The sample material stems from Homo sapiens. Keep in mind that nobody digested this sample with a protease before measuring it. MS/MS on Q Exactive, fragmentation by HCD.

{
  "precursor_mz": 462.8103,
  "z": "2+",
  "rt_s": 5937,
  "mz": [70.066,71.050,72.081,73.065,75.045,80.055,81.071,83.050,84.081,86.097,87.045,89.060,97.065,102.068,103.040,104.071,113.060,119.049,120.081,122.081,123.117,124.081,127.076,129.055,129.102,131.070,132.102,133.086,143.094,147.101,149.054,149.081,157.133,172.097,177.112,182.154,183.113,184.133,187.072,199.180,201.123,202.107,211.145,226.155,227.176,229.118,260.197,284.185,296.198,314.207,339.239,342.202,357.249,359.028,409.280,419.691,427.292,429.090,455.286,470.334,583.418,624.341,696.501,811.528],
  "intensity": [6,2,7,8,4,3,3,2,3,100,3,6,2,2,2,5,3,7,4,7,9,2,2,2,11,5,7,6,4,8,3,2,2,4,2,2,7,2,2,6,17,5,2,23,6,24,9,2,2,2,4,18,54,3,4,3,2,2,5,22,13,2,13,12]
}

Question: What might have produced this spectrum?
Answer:
  LDLLLPKL - 99%

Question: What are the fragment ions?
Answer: 70.07 (P immonium) | 84.08 (K-17 immonium) | 86.10 (L/I immonium) | 132.10 (y1) | 199.18 (int LL-28) | 201.12 (a2) | 211.15 (int LP) | 226.16 (int PK) | 227.18 (int LL) | 229.12 (b2) | 260.20 (y2) | 314.21 (a3) | 339.24 (y3-18) | 342.20 (b3) | 357.25 (y3) | 427.29 (a4) | 455.29 (b4) | 470.33 (y4) | 583.42 (y5) | 696.50 (y6) | 811.53 (y7)

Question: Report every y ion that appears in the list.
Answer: y1, y2, y3, y4, y5, y6 and y7.

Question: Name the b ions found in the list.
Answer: b2, b3 and b4.

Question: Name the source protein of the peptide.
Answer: Adenylosuccinate lyase (ADSL, P30566), residues 128 to 135.

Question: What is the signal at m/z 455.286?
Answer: m/z 455.286 is assigned as b4, that is, the first 4 residues (LDLL), charge 1+.